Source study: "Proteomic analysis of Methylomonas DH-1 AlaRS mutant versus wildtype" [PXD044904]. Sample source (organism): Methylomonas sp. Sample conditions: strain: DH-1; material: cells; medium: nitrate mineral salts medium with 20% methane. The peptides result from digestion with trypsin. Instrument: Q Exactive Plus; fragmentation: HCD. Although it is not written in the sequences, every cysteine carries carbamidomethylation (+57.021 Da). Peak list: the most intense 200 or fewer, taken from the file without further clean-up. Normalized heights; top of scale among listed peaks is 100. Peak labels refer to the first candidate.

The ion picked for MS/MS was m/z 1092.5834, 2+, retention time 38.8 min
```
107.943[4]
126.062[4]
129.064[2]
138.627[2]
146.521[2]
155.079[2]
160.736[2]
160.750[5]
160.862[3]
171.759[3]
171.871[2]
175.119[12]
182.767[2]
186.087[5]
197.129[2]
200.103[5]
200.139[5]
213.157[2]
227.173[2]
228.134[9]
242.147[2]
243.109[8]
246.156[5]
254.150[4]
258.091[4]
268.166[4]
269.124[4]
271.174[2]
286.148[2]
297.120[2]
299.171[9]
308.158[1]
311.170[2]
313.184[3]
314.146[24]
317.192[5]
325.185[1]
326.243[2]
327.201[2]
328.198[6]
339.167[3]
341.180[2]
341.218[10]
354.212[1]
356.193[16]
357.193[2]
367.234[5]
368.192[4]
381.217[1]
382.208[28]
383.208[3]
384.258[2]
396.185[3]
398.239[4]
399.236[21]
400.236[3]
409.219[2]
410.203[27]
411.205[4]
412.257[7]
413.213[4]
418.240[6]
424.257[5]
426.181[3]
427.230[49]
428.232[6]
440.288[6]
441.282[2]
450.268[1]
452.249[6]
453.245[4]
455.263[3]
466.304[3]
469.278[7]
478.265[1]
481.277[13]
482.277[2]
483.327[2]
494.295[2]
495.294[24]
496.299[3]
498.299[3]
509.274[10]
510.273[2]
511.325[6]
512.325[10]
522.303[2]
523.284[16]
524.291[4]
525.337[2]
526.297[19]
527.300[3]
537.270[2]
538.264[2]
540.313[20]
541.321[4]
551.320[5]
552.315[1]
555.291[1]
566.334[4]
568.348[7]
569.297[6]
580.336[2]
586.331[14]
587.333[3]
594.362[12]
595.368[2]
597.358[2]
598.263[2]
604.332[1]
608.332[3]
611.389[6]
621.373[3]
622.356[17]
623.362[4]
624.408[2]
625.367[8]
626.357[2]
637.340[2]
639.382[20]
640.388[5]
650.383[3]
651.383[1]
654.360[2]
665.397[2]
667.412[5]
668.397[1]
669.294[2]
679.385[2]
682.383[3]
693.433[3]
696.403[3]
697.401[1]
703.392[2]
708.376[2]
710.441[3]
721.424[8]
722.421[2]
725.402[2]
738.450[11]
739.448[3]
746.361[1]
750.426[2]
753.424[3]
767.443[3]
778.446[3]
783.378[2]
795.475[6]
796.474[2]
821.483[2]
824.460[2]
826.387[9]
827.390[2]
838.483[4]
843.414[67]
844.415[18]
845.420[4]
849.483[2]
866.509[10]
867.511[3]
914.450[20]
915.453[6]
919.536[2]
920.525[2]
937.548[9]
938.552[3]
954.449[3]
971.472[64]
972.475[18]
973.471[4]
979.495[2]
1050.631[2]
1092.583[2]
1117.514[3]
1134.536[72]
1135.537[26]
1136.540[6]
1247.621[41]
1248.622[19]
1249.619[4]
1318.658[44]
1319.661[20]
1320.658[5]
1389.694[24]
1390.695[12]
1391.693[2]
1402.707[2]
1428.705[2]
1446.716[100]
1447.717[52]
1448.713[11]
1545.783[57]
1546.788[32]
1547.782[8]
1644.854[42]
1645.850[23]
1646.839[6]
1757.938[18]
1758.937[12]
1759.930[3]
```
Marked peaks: 175.119 y1+ +R, 246.156 y2+ +A, 317.192 y3+ +A, 418.240 y4+ +T, 586.331 y6+ +PA, 746.361 y7+ +C, 843.414 y8+ +P, 914.450 y9+ +A, 971.472 y10+ +G, 1134.536 y11+ +Y, 1247.621 y12+ +I, 1318.658 y13+ +A, 1389.694 y14+ +A, 1446.716 y15+ +G, 1545.783 y16+ +V, 1644.854 y17+ +V, 1757.938 y18+ +I, 129.064 b2+ +AG, 200.103 b3+ +A, 314.146 b4+ +N, 427.230 b5+ +I, 540.313 b6+ +I, 639.382 b7+ +V, 738.450 b8+ +V, 795.475 b9+ +G, 866.509 b10+ +A, 937.548 b11+ +A, 1050.631 b12+ +I, 826.387 y8-NH3+, 954.449 y10-NH3+, 1117.514 y11-NH3+, 1428.705 y15-H2O+, 297.120 b4-NH3+, 409.219 b5-H2O+, 410.203 b5-NH3+, 522.303 b6-H2O+, 523.284 b6-NH3+, 621.373 b7-H2O+, 622.356 b7-NH3+, 721.424 b8-NH3+, 778.446 b9-NH3+, 849.483 b10-NH3+, 919.536 b11-H2O+, 920.525 b11-NH3+, 286.148 a4+, 399.236 a5+, 611.389 a7+, 1092.583 precursor++, 186.087 internal AN, 200.139 internal NI-CO, 227.173 internal II, 228.134 internal NI, 243.109 internal GAN, 258.091 internal PC, 299.171 internal ANI, 326.243 internal IIV, 327.201 internal VVGA, 341.180 internal PATA, 341.218 internal NII, 356.193 internal GANI, 412.257 internal ANII, 426.181 internal APCP, 440.288 internal NIIV, 598.263 internal PCPATA, 357.193 internal GANI isotope, 400.236 a5+ isotope, 411.205 b5-NH3+ isotope, 428.232 b5+ isotope, 524.291 b6-NH3+ isotope, 541.321 b6+ isotope, 587.333 y6+ isotope, 623.362 b7-NH3+ isotope, 640.388 b7+ isotope, 722.421 b8-NH3+ isotope, 739.448 b8+ isotope, 796.474 b9+ isotope, 827.390 y8-NH3+ isotope, 844.415 y8+ isotope, 845.420 y8+ 2nd isotope, 867.511 b10+ isotope, 915.453 y9+ isotope, 938.552 b11+ isotope, 972.475 y10+ isotope, 973.471 y10+ 2nd isotope, 1135.537 y11+ isotope, 1136.540 y11+ 2nd isotope, 1248.622 y12+ isotope, 1249.619 y12+ 2nd isotope, 1319.661 y13+ isotope, 1320.658 y13+ 2nd isotope, 1390.695 y14+ isotope, 1391.693 y14+ 2nd isotope, 1447.717 y15+ isotope, 1448.713 y15+ 2nd isotope, 1546.788 y16+ isotope, 1547.782 y16+ 2nd isotope, 1645.850 y17+ isotope, 1758.937 y18+ isotope, 1759.930 y18+ 2nd isotope
Best match: AGANIIVVGAAIYGAPCPATAAR (99%)
Modified residues: only the fixed ones
Elemental formula: C96H158N28O28S
Bonds covered: 20 of 22
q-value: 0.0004
From protein: 3-hexulose-6-phosphate synthase (A1356_20700, A0A177MZG5)
Location: 182-204
Order not shown by the fragments: A1-G2, P18-A19